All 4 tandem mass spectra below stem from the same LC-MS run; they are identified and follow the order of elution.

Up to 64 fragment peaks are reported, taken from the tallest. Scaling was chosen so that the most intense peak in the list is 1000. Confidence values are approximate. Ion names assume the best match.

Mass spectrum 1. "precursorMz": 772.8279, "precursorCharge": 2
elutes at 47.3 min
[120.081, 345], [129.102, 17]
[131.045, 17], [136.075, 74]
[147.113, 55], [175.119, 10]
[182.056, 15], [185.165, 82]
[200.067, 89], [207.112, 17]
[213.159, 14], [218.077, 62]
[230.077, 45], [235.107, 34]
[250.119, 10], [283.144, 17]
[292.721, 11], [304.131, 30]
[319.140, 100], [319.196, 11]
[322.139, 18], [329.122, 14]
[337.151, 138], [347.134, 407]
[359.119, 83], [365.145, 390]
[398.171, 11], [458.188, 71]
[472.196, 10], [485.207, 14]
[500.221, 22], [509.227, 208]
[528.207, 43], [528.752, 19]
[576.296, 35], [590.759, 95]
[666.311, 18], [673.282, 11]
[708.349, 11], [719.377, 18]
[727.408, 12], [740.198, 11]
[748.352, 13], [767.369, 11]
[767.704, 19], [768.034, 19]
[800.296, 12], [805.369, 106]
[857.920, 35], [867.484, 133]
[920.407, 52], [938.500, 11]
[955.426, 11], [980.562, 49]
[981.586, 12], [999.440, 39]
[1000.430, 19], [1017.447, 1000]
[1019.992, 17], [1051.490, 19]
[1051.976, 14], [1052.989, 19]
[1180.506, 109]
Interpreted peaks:
1017.447: y(10)
347.134: b(3)-H2O
365.145: b(3)
120.081: imm. F
509.227: y(10) 2+
337.151: a(3)
1180.506: y(11)
805.369: y(8)
590.759: y(11) 2+
200.067: b(2)-H2O
136.075: imm. Y
218.077: b(2)
147.113: y(1)
920.407: y(9)
230.077: DGG internal
528.207: b(4)
999.440: y(10)-H2O
576.296: y(5)
235.107: SF internal
500.221: y(10)-H2O 2+
1000.430: y(10)-NH3
129.102: y(1)-H2O
207.112: SF-CO internal
131.045: b(1)
748.352: y(7)
319.196: y(3)
398.171: SFY internal
Leading candidate: (carb)-SSFYPDGGDQETAK [secure, 99%]
Formula: C65H93N17O27; Neutral mass: 1543.641 Da

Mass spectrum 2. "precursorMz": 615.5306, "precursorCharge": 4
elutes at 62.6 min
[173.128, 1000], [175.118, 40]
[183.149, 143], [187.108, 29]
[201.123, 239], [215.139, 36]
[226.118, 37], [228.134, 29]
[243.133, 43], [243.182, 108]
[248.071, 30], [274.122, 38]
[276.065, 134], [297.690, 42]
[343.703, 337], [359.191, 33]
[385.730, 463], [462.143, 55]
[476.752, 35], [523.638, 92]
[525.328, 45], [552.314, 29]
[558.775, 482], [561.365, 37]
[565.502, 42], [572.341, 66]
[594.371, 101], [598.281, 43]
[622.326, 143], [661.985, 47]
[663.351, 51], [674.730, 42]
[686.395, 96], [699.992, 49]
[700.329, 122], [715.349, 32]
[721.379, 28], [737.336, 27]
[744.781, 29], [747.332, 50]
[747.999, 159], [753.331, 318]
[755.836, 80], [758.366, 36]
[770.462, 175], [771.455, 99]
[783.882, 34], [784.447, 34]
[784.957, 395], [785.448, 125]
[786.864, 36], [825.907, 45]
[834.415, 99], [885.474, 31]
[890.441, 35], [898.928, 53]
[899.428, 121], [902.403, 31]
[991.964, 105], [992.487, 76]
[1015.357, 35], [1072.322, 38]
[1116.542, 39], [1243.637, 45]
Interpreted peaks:
173.128: a(2)
385.730: y(7) 2+
753.331: y(19) 3+
201.123: b(2)
770.462: y(7)
622.326: y(11) 2+
276.065: C(cam)D internal
700.329: y(18) 3+ iso1
899.428: y(16) 2+ iso1
991.964: y(17) 2+
834.415: y(15) 2+
462.143: C(cam)DW internal
898.928: y(16) 2+
699.992: y(18) 3+
825.907: y(15)-NH3 2+
1243.637: y(11)
783.882: y(14) 2+
885.474: y(8)
248.071: C(cam)D-CO internal
Leading candidate: TVC(cam)DWETGHEPFNDPALRGEK with an M+1 precursor [probable, 90%]
Formula: C106H156N30O36S; Neutral mass: 2458.093 Da (M+1 peak)

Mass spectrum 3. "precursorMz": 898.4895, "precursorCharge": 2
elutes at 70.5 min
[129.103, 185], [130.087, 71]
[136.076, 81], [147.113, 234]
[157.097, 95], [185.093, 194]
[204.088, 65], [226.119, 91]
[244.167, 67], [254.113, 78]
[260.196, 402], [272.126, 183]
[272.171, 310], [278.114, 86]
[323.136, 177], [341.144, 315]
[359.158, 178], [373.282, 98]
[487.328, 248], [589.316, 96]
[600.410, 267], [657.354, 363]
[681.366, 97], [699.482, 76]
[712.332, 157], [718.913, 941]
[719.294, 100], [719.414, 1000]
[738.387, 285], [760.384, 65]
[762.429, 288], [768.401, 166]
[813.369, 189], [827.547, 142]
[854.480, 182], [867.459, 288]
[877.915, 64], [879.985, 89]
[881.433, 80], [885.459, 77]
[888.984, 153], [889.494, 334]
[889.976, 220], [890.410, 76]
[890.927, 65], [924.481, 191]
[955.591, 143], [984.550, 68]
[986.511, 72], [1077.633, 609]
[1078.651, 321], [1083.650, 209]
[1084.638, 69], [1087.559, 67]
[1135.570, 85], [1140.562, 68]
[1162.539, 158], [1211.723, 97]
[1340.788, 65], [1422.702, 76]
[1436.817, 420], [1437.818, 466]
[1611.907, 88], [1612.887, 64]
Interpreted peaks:
719.414: y(12) 2+ iso1
718.913: y(12) 2+
1437.818: y(12) iso1
1436.817: y(12)
260.196: y(2)
889.494: prec-NH3 2+
341.144: b(4)-H2O
762.429: y(13) 2+
600.410: y(5)
487.328: y(4)
147.113: y(1)
1083.650: y(9)
185.093: b(2)
129.103: y(1)-H2O
272.126: b(3)
854.480: y(15) 2+
359.158: b(4)
712.332: b(7)
888.984: prec-H2O 2+
955.591: y(8)
827.547: y(7)
373.282: y(3)
1211.723: y(10)
157.097: a(2)
226.119: PQ internal
254.113: b(3)-H2O
1422.702: b(13)
699.482: y(6)
130.087: y(1)-NH3
Leading candidate: SPSSPQQQQQVLNILK with an M+1 precursor [probable, 90%]
Formula: C77H131N23O26; Neutral mass: 1794.964 Da (M+1 peak)

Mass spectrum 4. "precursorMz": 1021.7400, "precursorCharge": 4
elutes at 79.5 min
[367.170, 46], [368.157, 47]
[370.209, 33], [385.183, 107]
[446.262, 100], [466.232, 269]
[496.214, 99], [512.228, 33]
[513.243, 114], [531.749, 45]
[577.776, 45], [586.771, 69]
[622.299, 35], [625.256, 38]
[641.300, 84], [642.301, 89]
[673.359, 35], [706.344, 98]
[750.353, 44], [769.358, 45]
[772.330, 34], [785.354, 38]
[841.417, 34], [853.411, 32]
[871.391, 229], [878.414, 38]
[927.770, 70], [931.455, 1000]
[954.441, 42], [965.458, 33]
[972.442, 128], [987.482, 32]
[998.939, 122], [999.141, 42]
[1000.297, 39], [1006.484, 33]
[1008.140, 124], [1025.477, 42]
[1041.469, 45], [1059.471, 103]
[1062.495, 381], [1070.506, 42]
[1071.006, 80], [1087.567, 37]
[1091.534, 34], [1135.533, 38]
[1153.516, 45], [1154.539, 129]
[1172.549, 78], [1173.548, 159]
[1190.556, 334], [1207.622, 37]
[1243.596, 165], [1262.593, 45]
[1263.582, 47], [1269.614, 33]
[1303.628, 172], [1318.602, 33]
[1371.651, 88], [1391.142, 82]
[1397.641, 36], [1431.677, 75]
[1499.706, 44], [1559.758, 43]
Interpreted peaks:
931.455: y(8)
1062.495: y(9)
1190.556: y(10)
466.232: y(8) 2+
871.391: b(7)
1303.628: y(11)
1243.596: b(11)
1173.548: b(10) iso1
1154.539: b(10)-H2O
972.442: b(8)
513.243: QQQQ internal
385.183: QQQ internal
1059.471: b(9)
446.262: y(4)
496.214: b(4)
706.344: y(6)
1371.651: b(12)
1071.006: b(18) 2+ iso1
1172.549: b(10)
1431.677: y(12)
586.771: b(10) 2+
367.170: b(3)
531.749: y(9) 2+
577.776: b(10)-H2O 2+
1262.593: b(21) 2+
1041.469: b(9)-H2O
1499.706: b(13)
750.353: b(13) 2+
1559.758: y(13)
954.441: b(8)-H2O
1070.506: b(18) 2+
878.414: b(15) 2+
625.256: b(5)
622.299: b(11) 2+
772.330: b(6)
1091.534: y(18)-H2O 2+
370.209: QQL internal
1006.484: b(17) 2+
Leading candidate: TQHEEFVTSLAQQQQQQQQQQQQLQMPQMEAEVK with an M+1 precursor [probable, 90%]
Formula: C170H272N52O61S2; Neutral mass: 4082.931 Da (M+1 peak)

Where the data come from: Sample from Homo sapiens. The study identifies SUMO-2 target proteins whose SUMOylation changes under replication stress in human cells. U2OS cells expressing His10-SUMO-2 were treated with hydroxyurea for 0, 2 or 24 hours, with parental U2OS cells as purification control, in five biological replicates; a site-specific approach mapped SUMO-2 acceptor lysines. The sample: strain: U2OS; treatment: untreated; time: 0 h; extract: His10-SUMO-2 conjugate purification (denaturing). Proteolysis: trypsin. The spectra were recorded with HCD fragmentation.